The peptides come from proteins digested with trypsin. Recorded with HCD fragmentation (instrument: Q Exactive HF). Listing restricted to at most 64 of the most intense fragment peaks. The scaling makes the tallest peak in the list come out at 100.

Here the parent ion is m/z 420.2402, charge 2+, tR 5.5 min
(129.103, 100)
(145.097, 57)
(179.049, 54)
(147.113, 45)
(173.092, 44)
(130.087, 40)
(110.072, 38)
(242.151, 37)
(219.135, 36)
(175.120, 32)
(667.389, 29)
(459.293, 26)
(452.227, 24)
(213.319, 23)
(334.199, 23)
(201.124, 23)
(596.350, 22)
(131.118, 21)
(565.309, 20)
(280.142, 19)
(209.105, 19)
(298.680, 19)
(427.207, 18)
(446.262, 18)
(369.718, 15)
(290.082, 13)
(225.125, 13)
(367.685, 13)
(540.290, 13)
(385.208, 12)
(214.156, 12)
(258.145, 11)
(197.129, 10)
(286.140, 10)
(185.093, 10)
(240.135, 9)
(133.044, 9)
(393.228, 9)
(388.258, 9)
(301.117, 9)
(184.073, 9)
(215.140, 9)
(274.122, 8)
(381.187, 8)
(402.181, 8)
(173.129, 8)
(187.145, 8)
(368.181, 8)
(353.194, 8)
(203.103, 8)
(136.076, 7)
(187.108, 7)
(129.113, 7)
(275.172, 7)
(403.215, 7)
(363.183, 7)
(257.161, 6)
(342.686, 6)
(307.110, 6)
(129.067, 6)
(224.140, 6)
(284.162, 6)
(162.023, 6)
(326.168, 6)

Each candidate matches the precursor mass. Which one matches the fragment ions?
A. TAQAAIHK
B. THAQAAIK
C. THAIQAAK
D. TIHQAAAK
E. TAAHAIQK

E fits best.

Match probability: 0.99
Assignments: 110.072 immonium H, 129.103 y1-H2O, 130.087 y1-NH3, 145.097 a2, 147.113 y1, 173.092 b2, 257.161 y2-H2O, 258.145 y2-NH3, 275.172 y2, 280.142 int AAH, 298.680 y5++, 334.199 y6++, 353.194 a4, 369.718 y7++, 381.187 b4, 388.258 y3, 393.228 int AHAI, 452.227 b5, 459.293 y4, 565.309 b6, 596.350 y5, 667.389 y6